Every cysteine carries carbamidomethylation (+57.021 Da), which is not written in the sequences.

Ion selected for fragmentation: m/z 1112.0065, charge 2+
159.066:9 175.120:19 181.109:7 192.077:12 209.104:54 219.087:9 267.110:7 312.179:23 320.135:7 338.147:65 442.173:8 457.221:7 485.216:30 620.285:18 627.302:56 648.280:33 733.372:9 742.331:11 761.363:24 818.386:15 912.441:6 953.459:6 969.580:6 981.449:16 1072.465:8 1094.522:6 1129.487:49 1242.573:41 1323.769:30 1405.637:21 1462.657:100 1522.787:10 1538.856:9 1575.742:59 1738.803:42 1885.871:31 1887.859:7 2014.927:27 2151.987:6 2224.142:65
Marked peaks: y1 175.120, y2 312.179, y4 627.302, y5 742.331, y7 912.441, y8 1072.465, y9 1129.487, y10 1242.573, y11 1405.637, y12 1462.657, y13 1575.742, y14 1738.803, y15 1885.871, y16 2014.927, y17 2151.987, b2 209.104, b3 338.147, b4 485.216, b5 648.280, b6 761.363, b7 818.386, b8 981.449, b3-H2O 320.135, a2 181.109, a4 457.221, a5 620.285, a6 733.372, a8 953.459, HE internal 267.110
Potential peptides:
* AHEFYLGYLGCAVDWEHR - almost certain, 99%
Chemical formula: C102H139N27O28S
Matched intensity: 82%
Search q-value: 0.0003
Neutral mass: 2221.998 Da

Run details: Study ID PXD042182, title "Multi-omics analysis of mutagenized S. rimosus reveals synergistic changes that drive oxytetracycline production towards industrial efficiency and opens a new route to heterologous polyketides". Biological source: Streptomyces rimosus subsp. rimosus. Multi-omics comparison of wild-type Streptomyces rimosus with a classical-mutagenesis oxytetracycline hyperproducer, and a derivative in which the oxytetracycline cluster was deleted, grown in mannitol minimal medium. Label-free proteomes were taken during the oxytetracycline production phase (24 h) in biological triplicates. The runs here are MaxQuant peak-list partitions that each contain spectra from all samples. Recorded for this sample: material: cells. Protease: trypsin. The experiment used Q Exactive HF as its mass spectrometer. Charge deconvolution was applied to those fragments whose charge was readable.